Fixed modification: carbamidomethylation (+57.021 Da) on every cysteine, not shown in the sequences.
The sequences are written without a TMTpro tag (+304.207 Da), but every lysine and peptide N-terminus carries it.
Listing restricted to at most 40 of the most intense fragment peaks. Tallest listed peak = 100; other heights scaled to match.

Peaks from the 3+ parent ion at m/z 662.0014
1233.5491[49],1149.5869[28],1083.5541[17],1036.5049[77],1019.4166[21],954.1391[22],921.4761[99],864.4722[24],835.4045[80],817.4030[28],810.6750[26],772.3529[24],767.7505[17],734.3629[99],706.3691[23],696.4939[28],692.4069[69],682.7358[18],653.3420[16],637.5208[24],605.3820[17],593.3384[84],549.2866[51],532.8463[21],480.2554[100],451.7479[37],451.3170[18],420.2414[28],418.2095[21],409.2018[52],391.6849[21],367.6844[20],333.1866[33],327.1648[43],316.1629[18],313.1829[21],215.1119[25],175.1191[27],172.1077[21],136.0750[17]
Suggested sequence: DENATLDGGDVLFTGR
How sure: 99%
Runners-up: none
Mods: only the fixed ones | Precursor mass error: -2.3 ppm | Matched intensity: 59% | From protein: N(G),N(G)-dimethylarginine dimethylaminohydrolase 1 (DDAH1, O94760) | Position in protein: 121-136 | Neutral mass: 1982.982 Da | Order not shown by the fragments: N3-A4, G8-D10, T14-G15
Labelled peaks: y1 at 175.12; y3 at 333.19; y4 at 480.26; y5 at 593.34; y6 at 692.41; y9 at 921.48; y10 at 1036.50; y11 at 1149.59; b1 at 420.24; b2 at 549.29; b4 at 734.36; b5 at 835.40; y2-NH3 at 215.11; y3-NH3 at 316.16; b5-H2O at 817.40; a4 at 706.37

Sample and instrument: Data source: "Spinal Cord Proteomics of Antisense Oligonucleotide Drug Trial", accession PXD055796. Organism: Homo sapiens. Recorded for this sample: run type: fraction series; material: spinal cord tissue; extract: high-pH reversed-phase peptide fraction; fraction: 43. Digestion enzyme: trypsin. Measured on Orbitrap Astral (HCD).